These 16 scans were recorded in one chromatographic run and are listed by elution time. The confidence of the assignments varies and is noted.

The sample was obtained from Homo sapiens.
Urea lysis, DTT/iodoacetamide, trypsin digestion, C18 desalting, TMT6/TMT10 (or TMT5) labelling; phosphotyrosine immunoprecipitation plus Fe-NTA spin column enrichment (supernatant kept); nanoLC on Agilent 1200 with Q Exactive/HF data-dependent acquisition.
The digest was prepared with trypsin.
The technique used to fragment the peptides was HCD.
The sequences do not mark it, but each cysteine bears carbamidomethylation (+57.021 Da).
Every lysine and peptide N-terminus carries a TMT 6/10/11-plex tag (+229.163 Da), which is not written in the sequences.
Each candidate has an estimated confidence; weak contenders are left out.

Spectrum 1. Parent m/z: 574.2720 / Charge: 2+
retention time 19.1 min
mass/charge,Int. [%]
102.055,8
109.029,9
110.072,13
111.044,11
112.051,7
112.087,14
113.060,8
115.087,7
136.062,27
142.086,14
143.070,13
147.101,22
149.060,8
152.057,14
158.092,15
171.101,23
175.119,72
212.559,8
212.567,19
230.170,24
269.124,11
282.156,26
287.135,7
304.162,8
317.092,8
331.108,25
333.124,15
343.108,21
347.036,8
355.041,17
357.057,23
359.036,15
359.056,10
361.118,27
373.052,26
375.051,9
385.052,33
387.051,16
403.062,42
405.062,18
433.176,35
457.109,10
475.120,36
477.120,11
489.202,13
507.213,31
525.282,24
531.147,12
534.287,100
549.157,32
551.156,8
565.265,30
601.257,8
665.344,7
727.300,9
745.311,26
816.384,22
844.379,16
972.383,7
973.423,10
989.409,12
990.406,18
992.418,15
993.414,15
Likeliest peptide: GY[Phospho]ASGVER
Match confidence: 99%
Monoisotopic mass: 1146.5273 Da
Protein match: Unconventional myosin-IXb (MYO9B, Q13459)
What each peak is:
| m/z | ion |
|---|---|
| 102.055 | imm E |
| 112.087 | imm R-NH3 |
| 158.092 | y1-NH3 |
| 175.119 | y1 |
| 230.170 | cleaved tag |
| 287.135 | y2-NH3 |
| 304.162 | y2 |
| 525.282 | p-H3PO4++ |
| 565.265 | p-H2O++ |
| 601.257 | b3 |
| 727.300 | b5-H2O |
| 745.311 | b5 |
| 816.384 | a6 |
| 844.379 | b6 |
| 973.423 | b7 |

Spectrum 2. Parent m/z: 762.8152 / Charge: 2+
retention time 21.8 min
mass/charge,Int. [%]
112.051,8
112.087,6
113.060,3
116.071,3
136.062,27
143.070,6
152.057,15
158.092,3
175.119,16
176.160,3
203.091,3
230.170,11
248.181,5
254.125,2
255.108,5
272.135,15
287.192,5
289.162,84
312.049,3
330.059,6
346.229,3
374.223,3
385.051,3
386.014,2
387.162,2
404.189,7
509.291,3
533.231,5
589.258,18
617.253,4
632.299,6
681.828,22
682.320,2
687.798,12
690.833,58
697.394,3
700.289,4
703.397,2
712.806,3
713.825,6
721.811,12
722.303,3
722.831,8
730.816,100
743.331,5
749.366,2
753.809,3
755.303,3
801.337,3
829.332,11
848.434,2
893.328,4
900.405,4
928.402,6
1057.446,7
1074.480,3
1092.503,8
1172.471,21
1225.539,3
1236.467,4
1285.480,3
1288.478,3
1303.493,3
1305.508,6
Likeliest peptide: GSY[Phospho]M[Oxidation]EVEDNR
Match confidence: 99%
Monoisotopic mass: 1523.6166 Da
Protein match: Aquaporin-4 (AQP4, P55087)
What each peak is:
| m/z | ion |
|---|---|
| 112.087 | imm R-NH3 |
| 158.092 | y1-NH3 |
| 175.119 | y1 |
| 230.170 | cleaved tag |
| 272.135 | y2-NH3 |
| 287.192 | b1 |
| 289.162 | y2 |
| 346.229 | a2 |
| 374.223 | b2 |
| 387.162 | y3-NH3 |
| 404.189 | y3 |
| 533.231 | y4 |
| 589.258 | a3 |
| 617.253 | b3 |
| 632.299 | y5 |
| 700.289 | b4-CH4SO |
| 713.825 | p-H3PO4++ |
| 730.816 | p-CH4SO++ |
| 743.331 | y6-H2O |
| 753.809 | p-H2O++ |
| 829.332 | b5-CH4SO |
| 893.328 | b5 |
| 928.402 | b6-CH4SO |
| 1057.446 | b7-CH4SO |
| 1172.471 | b8-CH4SO |
| 1236.467 | b8 |

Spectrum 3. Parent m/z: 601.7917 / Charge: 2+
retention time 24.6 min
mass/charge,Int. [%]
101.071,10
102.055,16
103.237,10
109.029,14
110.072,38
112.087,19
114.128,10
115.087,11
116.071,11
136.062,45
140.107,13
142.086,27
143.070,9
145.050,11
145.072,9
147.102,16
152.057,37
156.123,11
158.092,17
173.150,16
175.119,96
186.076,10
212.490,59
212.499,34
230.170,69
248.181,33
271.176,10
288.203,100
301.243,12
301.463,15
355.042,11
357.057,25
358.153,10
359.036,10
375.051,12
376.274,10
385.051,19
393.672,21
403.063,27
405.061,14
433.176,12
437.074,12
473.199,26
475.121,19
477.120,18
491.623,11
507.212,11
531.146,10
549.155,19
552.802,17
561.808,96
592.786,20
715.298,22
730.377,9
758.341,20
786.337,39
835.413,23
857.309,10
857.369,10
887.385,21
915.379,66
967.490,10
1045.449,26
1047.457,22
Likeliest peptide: Y[Phospho]QNAELR
Match confidence: 99%
Monoisotopic mass: 1201.5695 Da
Protein match: AMP deaminase 2 (AMPD2, Q01433)
What each peak is:
| m/z | ion |
|---|---|
| 101.071 | imm Q |
| 102.055 | imm E |
| 112.087 | imm R-NH3 |
| 158.092 | y1-NH3 |
| 175.119 | y1 |
| 230.170 | cleaved tag |
| 271.176 | y2-NH3 |
| 288.203 | y2 |
| 473.199 | b1 |
| 552.802 | p-H3PO4++ |
| 592.786 | p-H2O++ |
| 715.298 | b3 |
| 730.377 | y6 |
| 758.341 | a4 |
| 786.337 | b4 |
| 887.385 | a5 |
| 915.379 | b5 |

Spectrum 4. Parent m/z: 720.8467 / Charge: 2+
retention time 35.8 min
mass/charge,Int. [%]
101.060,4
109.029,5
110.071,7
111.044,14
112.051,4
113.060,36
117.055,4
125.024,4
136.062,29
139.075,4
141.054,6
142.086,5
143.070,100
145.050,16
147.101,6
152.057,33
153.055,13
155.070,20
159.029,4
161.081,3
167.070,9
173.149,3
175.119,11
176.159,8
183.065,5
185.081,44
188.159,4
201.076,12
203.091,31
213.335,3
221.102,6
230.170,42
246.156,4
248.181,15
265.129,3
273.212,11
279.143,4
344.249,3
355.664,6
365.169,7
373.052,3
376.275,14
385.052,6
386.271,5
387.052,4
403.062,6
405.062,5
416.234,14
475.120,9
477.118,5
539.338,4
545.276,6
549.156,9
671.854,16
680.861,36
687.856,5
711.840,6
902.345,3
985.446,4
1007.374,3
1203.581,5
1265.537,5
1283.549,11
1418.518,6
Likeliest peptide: ADENY[Phospho]YK
Match confidence: 90%
Monoisotopic mass: 1439.6740 Da
Protein match: Tyrosine-protein kinase SYK (SYK, P43405)
What each peak is:
| m/z | ion |
|---|---|
| 230.170 | cleaved tag |
| 273.212 | a1 |
| 376.275 | y1 |
| 416.234 | b2 |
| 539.338 | y2 |
| 545.276 | b3 |
| 671.854 | p-H3PO4++ |
| 711.840 | p-H2O++ |
| 902.345 | b5 |

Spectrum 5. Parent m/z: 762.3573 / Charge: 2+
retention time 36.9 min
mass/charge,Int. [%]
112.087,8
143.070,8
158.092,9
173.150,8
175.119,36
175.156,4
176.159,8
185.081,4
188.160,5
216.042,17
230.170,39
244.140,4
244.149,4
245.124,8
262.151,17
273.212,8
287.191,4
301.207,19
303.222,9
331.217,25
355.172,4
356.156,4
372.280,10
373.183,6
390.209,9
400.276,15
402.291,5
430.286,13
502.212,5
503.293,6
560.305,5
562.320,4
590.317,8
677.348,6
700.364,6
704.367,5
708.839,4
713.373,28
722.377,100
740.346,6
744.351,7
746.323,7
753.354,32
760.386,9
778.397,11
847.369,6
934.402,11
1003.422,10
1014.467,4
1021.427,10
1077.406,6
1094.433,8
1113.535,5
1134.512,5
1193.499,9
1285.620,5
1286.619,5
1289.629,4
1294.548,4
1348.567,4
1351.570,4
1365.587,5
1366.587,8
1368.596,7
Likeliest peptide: TVCSTY[Phospho]LQSR
Match confidence: 99%
Monoisotopic mass: 1522.7054 Da
Protein match: Homeodomain-interacting protein kinase 3 (HIPK3, Q9H422)
What each peak is:
| m/z | ion |
|---|---|
| 112.087 | imm R-NH3 |
| 158.092 | y1-NH3 |
| 175.119 | y1 |
| 216.042 | imm Y(ph) |
| 230.170 | cleaved tag |
| 244.140 | y2-H2O |
| 245.124 | y2-NH3 |
| 262.151 | y2 |
| 303.222 | a1 |
| 331.217 | b1 |
| 373.183 | y3-NH3 |
| 390.209 | y3 |
| 402.291 | a2 |
| 430.286 | b2 |
| 503.293 | y4 |
| 562.320 | a3 |
| 590.317 | b3 |
| 677.348 | b4 |
| 713.373 | p-H3PO4++ |
| 746.323 | y5 |
| 753.354 | p-H2O++ |
| 760.386 | b5-H2O |
| 778.397 | b5 |
| 847.369 | y6 |
| 934.402 | y7 |
| 1003.422 | b6-H2O |
| 1021.427 | b6 |
| 1077.406 | y8-NH3 |
| 1094.433 | y8 |
| 1134.512 | b7 |
| 1193.499 | y9 |

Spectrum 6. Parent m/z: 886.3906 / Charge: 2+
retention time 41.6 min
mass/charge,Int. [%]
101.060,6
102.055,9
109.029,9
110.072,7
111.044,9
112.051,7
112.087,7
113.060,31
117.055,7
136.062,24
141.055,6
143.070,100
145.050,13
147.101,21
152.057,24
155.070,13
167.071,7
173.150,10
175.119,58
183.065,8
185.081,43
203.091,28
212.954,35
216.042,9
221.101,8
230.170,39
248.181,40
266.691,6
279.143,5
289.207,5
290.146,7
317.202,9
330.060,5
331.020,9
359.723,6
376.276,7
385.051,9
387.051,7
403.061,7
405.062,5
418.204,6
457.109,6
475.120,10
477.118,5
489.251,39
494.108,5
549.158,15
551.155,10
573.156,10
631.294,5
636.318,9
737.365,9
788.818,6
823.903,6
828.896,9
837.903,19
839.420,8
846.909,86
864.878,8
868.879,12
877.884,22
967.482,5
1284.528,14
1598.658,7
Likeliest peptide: SGDFTTSSY[Phospho]VQDR
Match confidence: 65%
Competing matches: SGDFTT[Phospho]SSYVQDR (prob. 15%); SGDFTTS[Phospho]SYVQDR (prob. 10%); SGDFTTSS[Phospho]YVQDR (prob. 5%)
The peaks do not settle the modification site.
Protein match: E3 ubiquitin-protein ligase MARCHF7 (MARCHF7, Q9H992)
What each peak is, assuming the first:
| m/z | ion |
|---|---|
| 112.087 | imm R-NH3 |
| 175.119 | y1 |
| 216.042 | imm Y(ph) |
| 230.170 | cleaved tag |
| 289.207 | a1 |
| 290.146 | y2 |
| 317.202 | b1 |
| 418.204 | y3 |
| 489.251 | b3 |
| 636.318 | b4 |
| 737.365 | b5 |
| 877.884 | p-NH3++ |

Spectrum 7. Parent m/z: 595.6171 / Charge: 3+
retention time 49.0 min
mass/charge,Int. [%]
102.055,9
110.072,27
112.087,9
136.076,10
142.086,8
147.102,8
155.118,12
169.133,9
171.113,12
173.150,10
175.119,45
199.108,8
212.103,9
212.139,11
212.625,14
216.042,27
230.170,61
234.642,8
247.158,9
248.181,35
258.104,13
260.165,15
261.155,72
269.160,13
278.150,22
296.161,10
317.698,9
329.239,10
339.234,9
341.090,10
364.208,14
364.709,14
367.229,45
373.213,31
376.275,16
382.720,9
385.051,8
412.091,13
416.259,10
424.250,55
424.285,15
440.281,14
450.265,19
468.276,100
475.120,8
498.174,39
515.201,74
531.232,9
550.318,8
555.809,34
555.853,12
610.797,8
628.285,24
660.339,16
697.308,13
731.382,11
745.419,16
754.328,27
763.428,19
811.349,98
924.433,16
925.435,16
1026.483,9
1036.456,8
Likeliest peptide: HTPPTIGGS[Phospho]LPY[Phospho]R
Match confidence: 99%
Monoisotopic mass: 1783.8262 Da
Protein match: Abl interactor 2 (ABI2, Q9NYB9)
What each peak is:
| m/z | ion |
|---|---|
| 110.072 | imm H |
| 112.087 | imm R-NH3 |
| 136.076 | imm Y |
| 171.113 | IG internal |
| 175.119 | y1 |
| 199.108 | TP internal |
| 216.042 | imm Y(ph) |
| 230.170 | cleaved tag |
| 234.642 | b2++ |
| 258.104 | y3++ |
| 278.150 | TPP-H2O internal |
| 296.161 | TPP internal |
| 339.234 | a1 |
| 341.090 | PY[Phospho] internal |
| 367.229 | b1 |
| 373.213 | b5-H2O++ |
| 440.281 | a2 |
| 450.265 | b2-H2O |
| 468.276 | b2 |
| 498.174 | y3-NH3 |
| 515.201 | y3 |
| 628.285 | y4 |
| 697.308 | y5-H3PO4 |
| 745.419 | b5-H2O |
| 754.328 | y6-H3PO4 |
| 763.428 | b5 |
| 811.349 | y7-H3PO4 |
| 924.433 | y8-H3PO4 |
| 925.435 | y8-H3PO4 isotope |

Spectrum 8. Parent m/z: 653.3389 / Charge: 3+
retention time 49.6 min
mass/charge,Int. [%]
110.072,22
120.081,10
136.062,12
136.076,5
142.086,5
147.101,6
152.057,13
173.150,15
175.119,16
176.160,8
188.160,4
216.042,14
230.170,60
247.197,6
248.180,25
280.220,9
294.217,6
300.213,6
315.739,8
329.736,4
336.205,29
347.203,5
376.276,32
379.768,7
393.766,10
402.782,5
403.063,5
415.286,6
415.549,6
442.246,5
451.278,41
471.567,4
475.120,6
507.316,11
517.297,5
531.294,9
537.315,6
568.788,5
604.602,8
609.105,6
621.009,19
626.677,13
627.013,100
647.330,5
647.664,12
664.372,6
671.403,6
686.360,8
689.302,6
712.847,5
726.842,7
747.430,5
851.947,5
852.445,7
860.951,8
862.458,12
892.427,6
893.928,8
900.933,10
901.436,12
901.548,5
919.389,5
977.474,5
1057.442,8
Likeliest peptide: KAQDCY[Phospho]FMK
Match confidence: 90%
Monoisotopic mass: 1956.9811 Da
Protein match: Receptor-interacting serine/threonine-protein kinase 2 (RIPK2, O43353)
What each peak is:
| m/z | ion |
|---|---|
| 120.081 | imm F |
| 136.076 | imm Y |
| 216.042 | imm Y(ph) |
| 230.170 | cleaved tag |
| 294.217 | b1++ |
| 329.736 | b2++ |
| 376.276 | y1 |
| 393.766 | b3++ |
| 451.278 | b4++ |
| 507.316 | y2 |
| 531.294 | b5++ |
| 647.330 | p-H2O+++ |
| 901.548 | b4 |
| 1057.442 | y5 |

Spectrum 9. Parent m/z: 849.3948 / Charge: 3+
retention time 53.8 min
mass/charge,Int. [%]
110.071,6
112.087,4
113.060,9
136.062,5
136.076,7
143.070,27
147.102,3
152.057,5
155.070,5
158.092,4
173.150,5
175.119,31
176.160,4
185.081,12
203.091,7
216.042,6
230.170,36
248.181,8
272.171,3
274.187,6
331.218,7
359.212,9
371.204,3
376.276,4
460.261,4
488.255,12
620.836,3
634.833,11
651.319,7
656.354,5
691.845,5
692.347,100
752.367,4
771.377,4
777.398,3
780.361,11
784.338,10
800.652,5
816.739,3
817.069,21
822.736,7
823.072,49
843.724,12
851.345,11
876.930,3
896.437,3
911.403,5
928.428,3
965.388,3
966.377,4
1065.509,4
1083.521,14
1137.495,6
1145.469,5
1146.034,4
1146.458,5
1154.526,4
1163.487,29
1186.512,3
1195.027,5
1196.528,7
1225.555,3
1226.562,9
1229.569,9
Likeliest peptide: EEYEMKDPTNGY[Phospho]YNVR
Match confidence: 55%
Competing matches: EEYEMKDPTNGYY[Phospho]NVR (prob. 45%)
The peaks do not settle the modification site.
Protein match: Kin of IRRE-like protein 1 (KIRREL1, Q96J84)
What each peak is, assuming the first:
| m/z | ion |
|---|---|
| 112.087 | imm R-NH3 |
| 136.076 | imm Y |
| 158.092 | y1-NH3 |
| 175.119 | y1 |
| 216.042 | imm Y(ph) |
| 230.170 | cleaved tag |
| 274.187 | y2 |
| 331.218 | a1 |
| 359.212 | b1 |
| 371.204 | y3-NH3 |
| 460.261 | a2 |
| 488.255 | b2 |
| 634.833 | b6++ |
| 651.319 | b3 |
| 692.347 | b7++ |
| 752.367 | a4 |
| 780.361 | b4 |
| 816.739 | p-H3PO4+++ |
| 843.724 | p-NH3+++ |
| 851.345 | y6 |
| 876.930 | b11++ |
| 911.403 | b5 |
| 965.388 | y7 |
| 1145.469 | y9-H2O |
| 1146.458 | y9-NH3 |
| 1163.487 | y9 |

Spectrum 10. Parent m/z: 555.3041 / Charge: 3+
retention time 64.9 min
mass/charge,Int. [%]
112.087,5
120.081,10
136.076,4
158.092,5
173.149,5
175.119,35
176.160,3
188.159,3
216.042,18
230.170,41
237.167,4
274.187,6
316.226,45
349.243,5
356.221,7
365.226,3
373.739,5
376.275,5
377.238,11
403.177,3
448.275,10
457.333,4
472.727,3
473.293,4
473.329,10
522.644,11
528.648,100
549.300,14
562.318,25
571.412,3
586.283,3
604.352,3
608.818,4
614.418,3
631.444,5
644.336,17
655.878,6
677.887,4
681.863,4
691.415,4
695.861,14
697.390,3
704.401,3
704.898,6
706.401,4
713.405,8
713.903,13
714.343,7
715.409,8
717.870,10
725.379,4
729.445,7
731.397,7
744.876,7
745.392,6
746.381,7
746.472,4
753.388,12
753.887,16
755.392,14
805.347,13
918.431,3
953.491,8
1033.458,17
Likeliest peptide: FANY[Phospho]IDKVR
Match confidence: 99%
Monoisotopic mass: 1662.8900 Da
Protein match: Vimentin (VIM, P08670)
What each peak is:
| m/z | ion |
|---|---|
| 112.087 | imm R-NH3 |
| 120.081 | imm F |
| 136.076 | imm Y |
| 158.092 | y1-NH3 |
| 175.119 | y1 |
| 216.042 | imm Y(ph) |
| 230.170 | cleaved tag |
| 274.187 | y2 |
| 316.226 | y3++ |
| 349.243 | a1 |
| 365.226 | y4-NH3++ |
| 373.739 | y4++ |
| 377.238 | b1 |
| 448.275 | b2 |
| 457.333 | KV internal |
| 473.293 | DK internal |
| 522.644 | p-H3PO4+++ |
| 549.300 | p-H2O+++ |
| 562.318 | b3 |
| 608.818 | y7++ |
| 614.418 | y3-NH3 |
| 631.444 | y3 |
| 644.336 | y8++ |
| 695.861 | b7++ |
| 729.445 | y4-NH3 |
| 745.392 | b8++ |
| 746.472 | y4 |
| 805.347 | b4 |
| 918.431 | b5 |
| 1033.458 | b6 |

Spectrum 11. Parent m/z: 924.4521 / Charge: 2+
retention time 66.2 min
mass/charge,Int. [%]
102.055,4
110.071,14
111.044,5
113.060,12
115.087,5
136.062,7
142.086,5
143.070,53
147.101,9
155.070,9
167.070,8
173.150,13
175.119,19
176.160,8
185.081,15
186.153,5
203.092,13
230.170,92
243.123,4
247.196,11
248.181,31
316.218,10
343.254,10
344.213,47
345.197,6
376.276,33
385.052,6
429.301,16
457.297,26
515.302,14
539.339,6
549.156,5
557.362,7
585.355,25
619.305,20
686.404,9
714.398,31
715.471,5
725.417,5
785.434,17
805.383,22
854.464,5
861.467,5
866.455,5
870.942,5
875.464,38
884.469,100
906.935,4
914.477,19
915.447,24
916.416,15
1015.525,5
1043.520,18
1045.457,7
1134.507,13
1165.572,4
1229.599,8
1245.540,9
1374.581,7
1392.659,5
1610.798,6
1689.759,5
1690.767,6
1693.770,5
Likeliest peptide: NLQEAEEWY[Phospho]K
Match confidence: 99%
Monoisotopic mass: 1846.8908 Da
What each peak is:
| m/z | ion |
|---|---|
| 102.055 | imm E |
| 230.170 | cleaved tag |
| 316.218 | a1 |
| 344.213 | b1 |
| 376.276 | y1 |
| 429.301 | a2 |
| 457.297 | b2 |
| 557.362 | a3 |
| 585.355 | b3 |
| 619.305 | y2 |
| 686.404 | a4 |
| 714.398 | b4 |
| 785.434 | b5 |
| 805.383 | y3 |
| 875.464 | p-H3PO4++ |
| 914.477 | b6 |
| 915.447 | p-H2O++ |
| 916.416 | y4-H2O |
| 1015.525 | a7 |
| 1043.520 | b7 |
| 1045.457 | y5-H2O |
| 1134.507 | y6 |
| 1229.599 | b8 |
| 1245.540 | y7-H2O |
| 1374.581 | y8-NH3 |

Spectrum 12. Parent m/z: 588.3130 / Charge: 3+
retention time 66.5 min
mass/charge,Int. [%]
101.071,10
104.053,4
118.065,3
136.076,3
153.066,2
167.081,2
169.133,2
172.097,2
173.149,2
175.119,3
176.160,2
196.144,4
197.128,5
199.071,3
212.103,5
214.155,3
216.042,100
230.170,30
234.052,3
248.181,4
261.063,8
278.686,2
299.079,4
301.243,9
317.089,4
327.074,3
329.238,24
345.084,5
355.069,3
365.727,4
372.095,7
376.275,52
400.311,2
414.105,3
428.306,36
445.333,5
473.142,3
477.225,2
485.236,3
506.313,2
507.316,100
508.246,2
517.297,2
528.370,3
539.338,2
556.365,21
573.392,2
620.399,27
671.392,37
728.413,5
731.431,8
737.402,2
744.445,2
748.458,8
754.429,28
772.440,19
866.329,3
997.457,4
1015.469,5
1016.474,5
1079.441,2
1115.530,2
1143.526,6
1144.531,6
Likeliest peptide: VVQDTY[Phospho]QIMK
Match confidence: 99%
Monoisotopic mass: 1761.9142 Da
Protein match: Hepatocyte growth factor-regulated tyrosine kinase substrate (HGS, O14964)
What each peak is:
| m/z | ion |
|---|---|
| 101.071 | imm Q |
| 104.053 | imm M |
| 136.076 | imm Y |
| 216.042 | imm Y(ph) |
| 230.170 | cleaved tag |
| 301.243 | a1 |
| 317.089 | TY[Phospho]-CO internal |
| 327.074 | TY[Phospho]-H2O internal |
| 329.238 | b1 |
| 345.084 | TY[Phospho] internal |
| 372.095 | Y[Phospho]Q internal |
| 376.275 | y1 |
| 400.311 | a2 |
| 428.306 | b2 |
| 473.142 | TY[Phospho]Q internal |
| 507.316 | y2 |
| 528.370 | a3 |
| 539.338 | b3-NH3 |
| 556.365 | b3 |
| 620.399 | y3 |
| 671.392 | b4 |
| 731.431 | y4-NH3 |
| 744.445 | a5 |
| 748.458 | y4 |
| 754.429 | b5-H2O |
| 772.440 | b5 |
| 997.457 | b6-H2O |
| 1015.469 | b6 |
| 1016.474 | b6 isotope |
| 1115.530 | a7 |
| 1143.526 | b7 |
| 1144.531 | b7 isotope |

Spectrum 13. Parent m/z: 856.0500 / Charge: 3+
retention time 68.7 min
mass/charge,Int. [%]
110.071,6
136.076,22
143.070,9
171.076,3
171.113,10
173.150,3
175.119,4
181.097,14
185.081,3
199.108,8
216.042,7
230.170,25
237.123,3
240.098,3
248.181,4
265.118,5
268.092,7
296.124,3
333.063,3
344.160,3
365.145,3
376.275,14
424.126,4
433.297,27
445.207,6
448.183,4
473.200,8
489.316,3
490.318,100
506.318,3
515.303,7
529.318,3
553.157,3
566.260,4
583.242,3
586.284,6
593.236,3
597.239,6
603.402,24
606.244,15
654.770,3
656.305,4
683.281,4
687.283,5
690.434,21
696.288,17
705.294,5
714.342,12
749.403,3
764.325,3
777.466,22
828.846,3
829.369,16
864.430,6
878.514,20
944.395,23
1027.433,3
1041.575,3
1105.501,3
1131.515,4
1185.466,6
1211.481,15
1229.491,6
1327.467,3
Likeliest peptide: Y[Phospho]LQDDTS[Phospho]DPTYTSSLGGK
Match confidence: 55%
Competing matches: Y[Phospho]LQDDT[Phospho]SDPTYTSSLGGK (prob. 40%)
The peaks do not settle the modification site.
Protein match: Ephrin type-B receptor 1 (EPHB1, P54762)
What each peak is, assuming the first:
| m/z | ion |
|---|---|
| 136.076 | imm Y |
| 171.113 | LG internal |
| 181.097 | PT-H2O internal |
| 199.108 | PT internal |
| 216.042 | imm Y(ph) |
| 230.170 | cleaved tag |
| 237.123 | TY-CO internal |
| 265.118 | TY internal |
| 376.275 | y1 |
| 433.297 | y2 |
| 445.207 | a1 |
| 473.200 | b1 |
| 490.318 | y3 |
| 586.284 | b2 |
| 603.402 | y4 |
| 690.434 | y5 |
| 714.342 | b3 |
| 777.466 | y6 |
| 829.369 | b4 |
| 878.514 | y7 |
| 944.395 | b5 |
| 1027.433 | b6-H2O |
| 1041.575 | y8 |
| 1229.491 | b8-H3PO4 |
| 1327.467 | b8 |

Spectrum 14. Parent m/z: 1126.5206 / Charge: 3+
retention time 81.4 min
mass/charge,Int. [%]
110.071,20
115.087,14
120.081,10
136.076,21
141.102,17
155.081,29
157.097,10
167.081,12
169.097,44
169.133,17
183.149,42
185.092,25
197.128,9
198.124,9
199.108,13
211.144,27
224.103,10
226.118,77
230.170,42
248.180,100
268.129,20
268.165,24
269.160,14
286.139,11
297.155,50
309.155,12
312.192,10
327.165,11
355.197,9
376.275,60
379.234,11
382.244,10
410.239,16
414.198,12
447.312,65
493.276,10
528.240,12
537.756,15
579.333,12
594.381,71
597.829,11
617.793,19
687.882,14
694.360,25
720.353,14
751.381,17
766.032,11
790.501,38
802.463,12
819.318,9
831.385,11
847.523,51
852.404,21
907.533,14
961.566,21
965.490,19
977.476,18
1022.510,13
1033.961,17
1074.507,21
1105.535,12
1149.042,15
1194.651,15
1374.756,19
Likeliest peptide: SVYDGPEQEEYSTFVIDDPQETY[Phospho]K
Match confidence: 90%
Monoisotopic mass: 3376.5318 Da
Protein match: Ras GTPase-activating protein 3 (RASA3, Q14644)
What each peak is:
| m/z | ion |
|---|---|
| 120.081 | imm F |
| 136.076 | imm Y |
| 230.170 | cleaved tag |
| 376.275 | y1 |
| 537.756 | y6++ |
| 579.333 | b3 |
| 694.360 | b4 |
| 720.353 | y3 |
| 751.381 | b5 |
| 831.385 | y4-H2O |
| 977.476 | b7 |
| 1074.507 | y6 |
| 1105.535 | b8 |

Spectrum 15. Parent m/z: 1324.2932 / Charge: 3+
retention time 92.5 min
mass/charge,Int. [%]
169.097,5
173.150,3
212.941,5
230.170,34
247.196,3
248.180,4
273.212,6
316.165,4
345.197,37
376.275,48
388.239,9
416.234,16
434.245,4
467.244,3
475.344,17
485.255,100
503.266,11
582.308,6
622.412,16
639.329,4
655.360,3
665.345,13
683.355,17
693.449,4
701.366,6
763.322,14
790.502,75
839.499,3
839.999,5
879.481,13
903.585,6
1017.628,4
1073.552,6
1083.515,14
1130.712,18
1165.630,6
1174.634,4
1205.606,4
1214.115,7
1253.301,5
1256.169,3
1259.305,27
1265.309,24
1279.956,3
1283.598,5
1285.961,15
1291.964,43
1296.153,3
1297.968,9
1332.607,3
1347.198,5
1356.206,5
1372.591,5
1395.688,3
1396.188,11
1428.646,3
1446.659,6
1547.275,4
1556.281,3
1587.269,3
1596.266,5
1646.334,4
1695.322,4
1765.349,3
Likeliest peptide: DASPTPS[Phospho]TDAEYPANGSGADRIY[Phospho]DLNIPAFVK
Match confidence: 35%
Competing matches: DAS[Phospho]PTPSTDAEYPANGSGADRIY[Phospho]DLNIPAFVK (prob. 25%); DASPTPST[Phospho]DAEYPANGSGADRIY[Phospho]DLNIPAFVK (prob. 15%); DASPT[Phospho]PSTDAEYPANGSGADRIY[Phospho]DLNIPAFVK (prob. 10%)
The peaks do not settle the modification site.
Protein match: Cytoplasmic protein NCK2 (NCK2, O43639)
What each peak is, assuming the first:
| m/z | ion |
|---|---|
| 169.097 | PA internal |
| 230.170 | cleaved tag |
| 316.165 | PAF internal |
| 345.197 | b1 |
| 376.275 | y1 |
| 388.239 | a2 |
| 416.234 | b2 |
| 475.344 | y2 |
| 485.255 | b3-H2O |
| 503.266 | b3 |
| 582.308 | b4-H2O |
| 622.412 | y3 |
| 683.355 | b5-H2O |
| 693.449 | y4 |
| 701.366 | b5 |
| 790.502 | y5 |
| 879.481 | y12++ |
| 903.585 | y6 |
| 1017.628 | y7 |
| 1083.515 | b9-H3PO4 |
| 1130.712 | y8 |
| 1205.606 | y20-NH3++ |
| 1214.115 | y20++ |
| 1283.598 | b11-H3PO4 |
| 1395.688 | y23++ |
| 1446.659 | b12-H3PO4 |

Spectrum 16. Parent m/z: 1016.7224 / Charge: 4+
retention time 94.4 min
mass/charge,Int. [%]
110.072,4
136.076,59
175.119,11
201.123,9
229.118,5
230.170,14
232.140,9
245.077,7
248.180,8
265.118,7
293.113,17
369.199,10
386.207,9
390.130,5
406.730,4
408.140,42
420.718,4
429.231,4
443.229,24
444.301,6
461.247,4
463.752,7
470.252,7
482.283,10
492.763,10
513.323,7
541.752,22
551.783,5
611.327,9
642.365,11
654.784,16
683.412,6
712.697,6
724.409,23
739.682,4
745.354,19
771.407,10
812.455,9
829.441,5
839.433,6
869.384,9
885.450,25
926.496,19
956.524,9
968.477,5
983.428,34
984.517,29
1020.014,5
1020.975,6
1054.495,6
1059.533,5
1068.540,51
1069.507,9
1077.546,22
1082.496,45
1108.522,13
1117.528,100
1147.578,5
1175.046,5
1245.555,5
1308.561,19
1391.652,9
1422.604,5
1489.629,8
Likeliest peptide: TLS[Phospho]EENVYEDILDPPMKENPY[Phospho]EDIELHGR
Match confidence: 95%
Competing matches: T[Phospho]LSEENVYEDILDPPMKENPY[Phospho]EDIELHGR (prob. 5%)
The peaks do not settle the modification site.
Monoisotopic mass: 4062.8617 Da
Protein match: DENN domain-containing protein 2A (DENND2A, Q9ULE3)
What each peak is, assuming the first:
| m/z | ion |
|---|---|
| 110.072 | imm H |
| 136.076 | imm Y |
| 175.119 | y1 |
| 201.123 | DI-CO internal |
| 229.118 | DI internal |
| 230.170 | cleaved tag |
| 232.140 | y2 |
| 245.077 | ED internal |
| 265.118 | YE-CO internal |
| 293.113 | YE internal |
| 369.199 | y3 |
| 390.130 | YED-H2O internal |
| 408.140 | YED internal |
| 444.301 | b2 |
| 482.283 | y4 |
| 513.323 | b3-H3PO4 |
| 611.327 | y5 |
| 642.365 | b4-H3PO4 |
| 654.784 | y10++ |
| 683.412 | PPMK internal |
| 724.409 | y6 |
| 745.354 | y16+++ |
| 771.407 | b5-H3PO4 |
| 812.455 | PPMKE internal |
| 829.441 | PMKEN internal |
| 839.433 | y7 |
| 869.384 | b5 |
| 885.450 | b6-H3PO4 |
| 926.496 | PPMKEN internal |
| 968.477 | y8 |
| 983.428 | b6 |
| 984.517 | b7-H3PO4 |
| 1054.495 | a7 |
| 1082.496 | b7 |
| 1108.522 | y16-H2O++ |
| 1117.528 | y16++ |
| 1147.578 | b8-H3PO4 |
| 1175.046 | y17++ |
| 1245.555 | b8 |
| 1308.561 | y10 |
| 1391.652 | b10-H3PO4 |
| 1422.604 | y11 |
| 1489.629 | b10 |